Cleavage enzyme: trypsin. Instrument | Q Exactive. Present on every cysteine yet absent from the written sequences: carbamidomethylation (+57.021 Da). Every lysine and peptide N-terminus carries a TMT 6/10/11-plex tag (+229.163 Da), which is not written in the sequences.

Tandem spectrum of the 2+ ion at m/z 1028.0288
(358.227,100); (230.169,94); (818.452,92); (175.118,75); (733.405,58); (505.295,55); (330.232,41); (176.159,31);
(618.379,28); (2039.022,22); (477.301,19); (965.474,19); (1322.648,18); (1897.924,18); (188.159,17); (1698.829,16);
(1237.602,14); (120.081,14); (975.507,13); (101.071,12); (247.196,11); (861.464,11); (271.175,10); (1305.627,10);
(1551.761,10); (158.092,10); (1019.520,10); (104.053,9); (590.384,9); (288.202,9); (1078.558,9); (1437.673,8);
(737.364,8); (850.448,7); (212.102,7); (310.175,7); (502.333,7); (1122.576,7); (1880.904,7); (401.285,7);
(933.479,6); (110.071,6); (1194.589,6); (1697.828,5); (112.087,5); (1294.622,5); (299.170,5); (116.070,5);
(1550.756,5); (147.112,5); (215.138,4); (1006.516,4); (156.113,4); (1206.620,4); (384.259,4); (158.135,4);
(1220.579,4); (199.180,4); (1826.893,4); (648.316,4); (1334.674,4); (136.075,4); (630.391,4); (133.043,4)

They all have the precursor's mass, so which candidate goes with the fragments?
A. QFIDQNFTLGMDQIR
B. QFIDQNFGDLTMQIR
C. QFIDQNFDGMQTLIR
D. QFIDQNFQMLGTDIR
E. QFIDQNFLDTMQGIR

C, which is QFIDQNFDGMQTLIR. Compare the matched b and y ions: 16 for A, 17 for B, 21 for C, 17 for D and 16 for E.

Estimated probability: 99%
Peak identities:
101.071	Q immonium
104.053	M immonium
112.087	R-NH3 immonium
120.081	F immonium
158.092	y(1)-NH3
175.118	y(1)
215.138	TL internal
230.169	whole tag
271.175	y(2)-NH3
288.202	y(2)
330.232	a(1)
358.227	b(1)
384.259	y(3)-NH3
401.285	y(3)
477.301	a(2)
502.333	y(4)
505.295	b(2)
590.384	a(3)
618.379	b(3)
630.391	y(5)
733.405	b(4)
818.452	y(7)
861.464	b(5)
933.479	y(8)
975.507	b(6)
1019.520	p-NH3++
1122.576	b(7)
1194.589	y(10)
1220.579	b(8)-NH3
1237.602	b(8)
1294.622	b(9)
1305.627	y(11)-NH3
1322.648	y(11)
1437.673	y(12)
1550.756	y(13)
1697.828	y(14)